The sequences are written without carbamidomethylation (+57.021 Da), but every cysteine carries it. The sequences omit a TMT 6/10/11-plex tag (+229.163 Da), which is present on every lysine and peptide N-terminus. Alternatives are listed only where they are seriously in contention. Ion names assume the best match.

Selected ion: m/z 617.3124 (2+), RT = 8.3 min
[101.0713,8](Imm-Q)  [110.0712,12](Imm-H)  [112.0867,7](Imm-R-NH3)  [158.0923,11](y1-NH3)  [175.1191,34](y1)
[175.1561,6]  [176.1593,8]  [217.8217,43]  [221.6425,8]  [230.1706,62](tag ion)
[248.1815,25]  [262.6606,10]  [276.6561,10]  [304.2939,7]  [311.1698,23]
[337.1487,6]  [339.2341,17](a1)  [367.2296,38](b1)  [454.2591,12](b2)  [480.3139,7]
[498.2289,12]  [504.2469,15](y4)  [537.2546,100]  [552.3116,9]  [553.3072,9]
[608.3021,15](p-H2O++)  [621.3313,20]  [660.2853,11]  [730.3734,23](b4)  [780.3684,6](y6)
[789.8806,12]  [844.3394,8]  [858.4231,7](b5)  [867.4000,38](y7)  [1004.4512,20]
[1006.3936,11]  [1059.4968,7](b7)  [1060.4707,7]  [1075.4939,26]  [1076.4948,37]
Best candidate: HSFEQNSR [99%]
Modifications: only the fixed ones
Calculated monoisotopic mass: 1232.6101 Da
Precursor error: +0.1 ppm
Backbone bonds with an ion: 5 of 7
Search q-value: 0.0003
Taxon: Rattus norvegicus
Measured neutral mass: 1232.610 Da
Order not fixed by the main ion series: F3-E4, N6-S7

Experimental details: The sample was taken from Rattus norvegicus. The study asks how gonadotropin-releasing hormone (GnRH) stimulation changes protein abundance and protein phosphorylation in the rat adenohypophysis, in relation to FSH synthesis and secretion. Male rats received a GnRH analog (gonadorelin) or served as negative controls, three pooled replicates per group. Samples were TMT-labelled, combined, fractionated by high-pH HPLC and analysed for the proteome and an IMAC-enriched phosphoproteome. Conditions of this sample: material: adenohypophysis; multiplexed conditions: negative control and GnRH (gonadorelin) treated. Proteins were proteolysed with trypsin. Spectra were acquired by HCD fragmentation; the instrument was Q Exactive HF.